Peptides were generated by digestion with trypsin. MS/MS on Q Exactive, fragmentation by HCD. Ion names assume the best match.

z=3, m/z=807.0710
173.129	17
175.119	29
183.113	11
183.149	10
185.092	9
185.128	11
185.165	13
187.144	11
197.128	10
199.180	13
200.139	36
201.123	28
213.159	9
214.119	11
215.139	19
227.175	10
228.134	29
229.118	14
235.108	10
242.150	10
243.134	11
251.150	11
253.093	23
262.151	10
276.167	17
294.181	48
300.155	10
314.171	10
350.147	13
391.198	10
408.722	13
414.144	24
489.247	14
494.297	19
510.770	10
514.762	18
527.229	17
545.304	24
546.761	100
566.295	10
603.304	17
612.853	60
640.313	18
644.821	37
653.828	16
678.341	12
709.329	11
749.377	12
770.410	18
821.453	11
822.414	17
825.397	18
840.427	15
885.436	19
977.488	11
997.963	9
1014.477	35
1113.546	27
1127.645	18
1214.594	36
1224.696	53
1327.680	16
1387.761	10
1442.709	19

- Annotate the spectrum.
    546.761 b9^2+
  294.181 y2
  644.821 b11-18^2+
  1214.594 y10
  1014.477 y8
  201.123 int IS
  1113.546 y9
  414.144 b3
  253.093 int HD
  215.139 int LT
  885.436 y7
  494.297 y4
  1442.709 y12
  825.397 b14^2+
  770.410 y6
  640.313 b5
  603.304 b10^2+
  527.229 b4
  173.129 int IS-28
  822.414 b7-18
  653.828 b11^2+
  1327.680 y11
  840.427 b7
  489.247 b8^2+
  229.118 int DL
  350.147 b3-64
  199.180 int LI-28
  183.113 int IS-18
  187.144 int LT-28
  977.488 b8
  251.150 int HL
  709.329 b6-18
  227.175 int LI
  197.128 int LT-18
  997.963 b17-18^2+

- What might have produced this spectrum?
  1) M[+15.9949]EHLISLHDLTVEDFESIFK, 99%
Probably co-isolated: NIYPPIDVLQSLSR, 2+, precursor 807.95. Ions: y1 175.119, b2 228.134, y2 262.151, b3 391.198, y10 1127.645, y11 1224.696, y12 1387.761